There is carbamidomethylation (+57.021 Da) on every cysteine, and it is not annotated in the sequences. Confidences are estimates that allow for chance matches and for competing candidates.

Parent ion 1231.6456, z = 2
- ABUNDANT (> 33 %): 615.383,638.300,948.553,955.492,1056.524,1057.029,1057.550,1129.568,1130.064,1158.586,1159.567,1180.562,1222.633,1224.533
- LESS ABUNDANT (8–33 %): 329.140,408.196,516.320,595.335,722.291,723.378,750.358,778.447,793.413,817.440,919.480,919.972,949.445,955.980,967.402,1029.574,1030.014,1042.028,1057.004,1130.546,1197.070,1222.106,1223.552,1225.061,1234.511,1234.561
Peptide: LYSSEGIQAYALHPGGIMTNLVK
Conf.: 60%
Alternatives: none of these (prob. 40%)
Precursor neutral mass: 2461.277 Da
Interpreted peaks: y10 = 1029.574; b7 = 750.358; b9 = 949.445; b22++ = 1158.586; precursor-H2O++ = 1222.633

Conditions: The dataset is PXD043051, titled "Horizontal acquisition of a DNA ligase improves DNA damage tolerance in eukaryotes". Derived from Adineta vaga. The sample: material: whole animal soluble protein extract. Digest: trypsin. What were the spectra measured on? timsTOF Pro.